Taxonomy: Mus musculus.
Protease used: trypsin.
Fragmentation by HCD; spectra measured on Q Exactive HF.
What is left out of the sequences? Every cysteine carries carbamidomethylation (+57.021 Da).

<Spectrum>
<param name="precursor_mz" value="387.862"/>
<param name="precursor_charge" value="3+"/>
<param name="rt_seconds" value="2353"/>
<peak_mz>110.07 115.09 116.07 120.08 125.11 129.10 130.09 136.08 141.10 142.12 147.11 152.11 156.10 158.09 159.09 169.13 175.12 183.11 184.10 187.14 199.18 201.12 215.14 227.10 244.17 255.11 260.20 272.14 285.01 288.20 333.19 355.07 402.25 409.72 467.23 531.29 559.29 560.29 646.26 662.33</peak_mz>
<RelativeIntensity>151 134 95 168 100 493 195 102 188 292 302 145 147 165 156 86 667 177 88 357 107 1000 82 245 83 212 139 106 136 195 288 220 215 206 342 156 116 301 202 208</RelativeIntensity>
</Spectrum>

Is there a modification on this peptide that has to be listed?
No modification to report.

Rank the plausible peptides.
DLDRMENIR (confident)

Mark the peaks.
158.09 (y_1-NH3), 175.12 (y_1), 201.12 (a_2), 288.20 (y_2), 402.25 (y_3), 409.72 (y_6^2), 467.23 (y_7^2), 531.29 (y_4), 662.33 (y_5)

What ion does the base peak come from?
The signal at m/z 201.12 is annotated a_2: the first 2 residues (DL), charge 1+, minus CO.

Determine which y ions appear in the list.
y1, y2, y3, y4, y5, y6 and y7.